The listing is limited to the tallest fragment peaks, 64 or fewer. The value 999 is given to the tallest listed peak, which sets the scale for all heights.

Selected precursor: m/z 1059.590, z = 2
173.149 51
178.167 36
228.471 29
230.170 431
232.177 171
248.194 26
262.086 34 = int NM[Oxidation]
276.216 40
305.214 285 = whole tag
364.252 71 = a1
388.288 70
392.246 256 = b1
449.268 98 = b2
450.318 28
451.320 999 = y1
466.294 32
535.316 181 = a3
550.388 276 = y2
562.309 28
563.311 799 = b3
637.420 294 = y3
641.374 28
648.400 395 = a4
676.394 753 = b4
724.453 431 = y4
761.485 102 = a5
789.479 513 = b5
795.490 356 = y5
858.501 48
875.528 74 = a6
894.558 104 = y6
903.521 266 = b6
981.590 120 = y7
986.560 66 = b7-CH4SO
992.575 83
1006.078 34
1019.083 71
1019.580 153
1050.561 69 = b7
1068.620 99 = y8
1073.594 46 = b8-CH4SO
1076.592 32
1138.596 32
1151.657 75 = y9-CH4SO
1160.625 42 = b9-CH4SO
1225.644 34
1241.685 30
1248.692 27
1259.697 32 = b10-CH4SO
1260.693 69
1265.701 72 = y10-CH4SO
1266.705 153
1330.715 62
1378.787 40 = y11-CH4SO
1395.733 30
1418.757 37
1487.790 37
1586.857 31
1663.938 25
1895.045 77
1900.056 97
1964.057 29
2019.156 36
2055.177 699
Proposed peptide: [TMTpro]-SGNIINM[Oxidation]SSVASSVK[TMTpro], probability 0.99
Calculated mass: 2117.1647 Da
Explained intensity: 71%
Protein: Dehydrogenase/reductase SDR family member 6 (BDH2, Q9BUT1)
Location: 125-139
Taxon: Homo sapiens

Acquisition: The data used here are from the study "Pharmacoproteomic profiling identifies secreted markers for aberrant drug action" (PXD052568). The sample was sourced from Homo sapiens. Sample details: strain: HepaRG. Enzyme used for proteolysis: trypsin.